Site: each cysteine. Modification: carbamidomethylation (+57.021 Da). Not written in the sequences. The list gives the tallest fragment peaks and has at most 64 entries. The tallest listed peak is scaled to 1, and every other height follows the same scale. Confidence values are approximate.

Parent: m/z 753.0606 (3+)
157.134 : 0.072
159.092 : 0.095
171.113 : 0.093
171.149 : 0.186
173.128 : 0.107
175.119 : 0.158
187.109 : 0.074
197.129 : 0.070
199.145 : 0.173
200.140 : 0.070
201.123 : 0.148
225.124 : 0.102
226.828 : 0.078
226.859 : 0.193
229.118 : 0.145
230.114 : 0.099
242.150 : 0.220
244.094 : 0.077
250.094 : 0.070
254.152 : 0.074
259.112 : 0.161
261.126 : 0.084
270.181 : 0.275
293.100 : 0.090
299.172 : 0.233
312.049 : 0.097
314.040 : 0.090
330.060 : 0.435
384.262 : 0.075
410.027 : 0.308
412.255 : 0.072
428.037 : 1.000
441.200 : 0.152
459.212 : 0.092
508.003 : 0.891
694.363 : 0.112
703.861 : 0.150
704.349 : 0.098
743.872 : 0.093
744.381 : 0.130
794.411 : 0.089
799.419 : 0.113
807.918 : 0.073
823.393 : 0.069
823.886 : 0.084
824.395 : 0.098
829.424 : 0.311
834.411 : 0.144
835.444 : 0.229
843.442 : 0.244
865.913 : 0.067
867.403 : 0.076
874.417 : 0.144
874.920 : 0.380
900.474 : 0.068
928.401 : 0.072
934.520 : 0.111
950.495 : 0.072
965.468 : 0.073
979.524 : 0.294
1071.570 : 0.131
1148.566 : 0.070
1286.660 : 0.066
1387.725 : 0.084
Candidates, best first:
  IDETIAQVTGSAHVGNLYVNR, firm, 99%
Calculated mass: 2256.1499 Da
Cleavages seen: 11 of 20
Neutral mass: 2256.160 Da
What each peak is: 175.119 y1, 835.444 y7, 934.520 y8, 1071.570 y9, 1286.660 y12, 1387.725 y13, 694.363 y13++, 807.918 y15++, 843.442 y16++, 950.495 y18++, 229.118 b2, 459.212 b4, 799.419 y15-NH3++, 441.200 b4-H2O, 201.123 a2

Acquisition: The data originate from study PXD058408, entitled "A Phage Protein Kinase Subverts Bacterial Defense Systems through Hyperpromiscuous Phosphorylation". The sample material stems from Escherichia coli. Recorded for this sample: material: cells. Proteins were cut into peptides with trypsin. Method used for fragmentation: HCD.